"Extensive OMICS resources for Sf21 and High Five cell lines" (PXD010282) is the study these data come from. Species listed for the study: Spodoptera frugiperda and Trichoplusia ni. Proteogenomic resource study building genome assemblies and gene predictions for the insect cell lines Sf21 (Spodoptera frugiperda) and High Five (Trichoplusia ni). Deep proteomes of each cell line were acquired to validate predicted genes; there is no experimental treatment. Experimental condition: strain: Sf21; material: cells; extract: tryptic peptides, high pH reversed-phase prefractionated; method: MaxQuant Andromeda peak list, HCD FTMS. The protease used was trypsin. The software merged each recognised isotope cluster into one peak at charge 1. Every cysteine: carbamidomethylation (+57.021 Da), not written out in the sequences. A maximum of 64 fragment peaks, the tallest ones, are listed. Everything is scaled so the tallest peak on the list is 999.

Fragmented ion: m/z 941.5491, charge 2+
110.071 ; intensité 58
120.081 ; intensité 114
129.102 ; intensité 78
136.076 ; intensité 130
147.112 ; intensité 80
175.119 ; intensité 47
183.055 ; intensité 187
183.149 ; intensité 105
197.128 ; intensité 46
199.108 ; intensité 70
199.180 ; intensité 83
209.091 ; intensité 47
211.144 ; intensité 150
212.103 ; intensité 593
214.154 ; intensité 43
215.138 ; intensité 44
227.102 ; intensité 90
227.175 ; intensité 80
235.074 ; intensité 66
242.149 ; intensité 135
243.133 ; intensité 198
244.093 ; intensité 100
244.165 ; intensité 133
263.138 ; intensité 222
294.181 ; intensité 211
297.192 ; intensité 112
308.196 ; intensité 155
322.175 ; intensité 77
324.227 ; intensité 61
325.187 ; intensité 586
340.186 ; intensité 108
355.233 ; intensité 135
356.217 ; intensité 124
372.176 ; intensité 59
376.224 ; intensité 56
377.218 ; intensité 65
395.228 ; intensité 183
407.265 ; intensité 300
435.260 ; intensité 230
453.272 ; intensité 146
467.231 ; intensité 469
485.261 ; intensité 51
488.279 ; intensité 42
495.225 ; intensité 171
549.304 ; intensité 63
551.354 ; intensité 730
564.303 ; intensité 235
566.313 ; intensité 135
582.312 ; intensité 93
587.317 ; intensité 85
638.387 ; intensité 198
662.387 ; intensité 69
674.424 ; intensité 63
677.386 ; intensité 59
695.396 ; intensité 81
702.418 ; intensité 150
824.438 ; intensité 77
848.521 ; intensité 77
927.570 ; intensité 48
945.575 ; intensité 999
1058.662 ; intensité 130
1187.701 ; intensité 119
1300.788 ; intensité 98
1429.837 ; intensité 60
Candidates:
  EPLLEIELPPISPPLPK | 0.99
Precursor mass error: -1.4 ppm | Protein match: phosphatidate phosphatase (LOC118271232, A0A9R0DXL6) | Taxon: Spodoptera frugiperda
What each peak is:
147.112: y1
244.165: y2
551.354: y5
638.387: y6
848.521: y8
945.575: y9
1058.662: y10
1187.701: y11
1300.788: y12
1429.837: y13
227.102: b2
340.186: b3
453.272: b4
582.312: b5
695.396: b6
824.438: b7
129.102: y1-H2O
927.570: y9-H2O
209.091: b2-H2O
322.175: b3-H2O
435.260: b4-H2O
564.303: b5-H2O
677.386: b6-H2O
199.108: a2
183.149: int PL-CO
199.180: int LL-CO
211.144: int PL
215.138: int LE-CO
227.175: int LL
243.133: int LE
308.196: int LPP
324.227: int PLL
356.217: int LLE
372.176: int EIE
395.228: int PPIS
485.261: int LEIE